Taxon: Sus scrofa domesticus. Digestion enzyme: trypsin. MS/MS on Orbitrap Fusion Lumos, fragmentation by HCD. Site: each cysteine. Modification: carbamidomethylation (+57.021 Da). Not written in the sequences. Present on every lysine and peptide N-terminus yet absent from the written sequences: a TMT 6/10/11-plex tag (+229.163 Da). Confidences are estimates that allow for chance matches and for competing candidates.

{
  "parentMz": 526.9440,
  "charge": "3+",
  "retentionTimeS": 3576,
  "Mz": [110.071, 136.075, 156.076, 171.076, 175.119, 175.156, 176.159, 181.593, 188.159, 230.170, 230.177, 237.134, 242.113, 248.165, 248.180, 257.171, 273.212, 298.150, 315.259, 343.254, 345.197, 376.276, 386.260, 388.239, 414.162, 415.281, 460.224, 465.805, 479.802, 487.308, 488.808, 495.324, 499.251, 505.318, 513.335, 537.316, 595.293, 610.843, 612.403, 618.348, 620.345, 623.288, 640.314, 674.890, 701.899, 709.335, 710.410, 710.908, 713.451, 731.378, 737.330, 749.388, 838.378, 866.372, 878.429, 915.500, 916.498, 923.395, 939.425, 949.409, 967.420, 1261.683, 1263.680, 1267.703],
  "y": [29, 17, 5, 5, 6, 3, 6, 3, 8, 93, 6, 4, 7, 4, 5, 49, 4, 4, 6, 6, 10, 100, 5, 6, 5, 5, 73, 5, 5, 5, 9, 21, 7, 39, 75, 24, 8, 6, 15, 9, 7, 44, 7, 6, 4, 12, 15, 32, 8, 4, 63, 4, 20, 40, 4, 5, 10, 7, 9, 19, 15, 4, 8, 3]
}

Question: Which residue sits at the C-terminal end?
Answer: K (lysine).

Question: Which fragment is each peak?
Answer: 110.071 imm(H); 136.075 imm(Y); 230.170 whole tag; 237.134 internal VH; 257.171 y2++; 345.197 b1; 376.276 y1; 460.224 b2; 495.324 y2-H2O; 513.335 y2; 595.293 a3; 612.403 y3; 623.288 b3; 709.335 a4; 713.451 y4; 737.330 b4; 838.378 a5; 866.372 b5; 939.425 a6; 949.409 b6-H2O; 967.420 b6

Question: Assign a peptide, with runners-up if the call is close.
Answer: DDYNETVHK
Confidence: near certain
Lower-ranked matches: none

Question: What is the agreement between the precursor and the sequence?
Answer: We calculate m/z 526.9437, so the error is +0.7 ppm.

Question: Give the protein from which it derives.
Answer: Serine/threonine-protein kinase TBK1 (TBK1, A0A4X1W5D6), residues 480 to 488 (not unique: other genes encoding it, 6).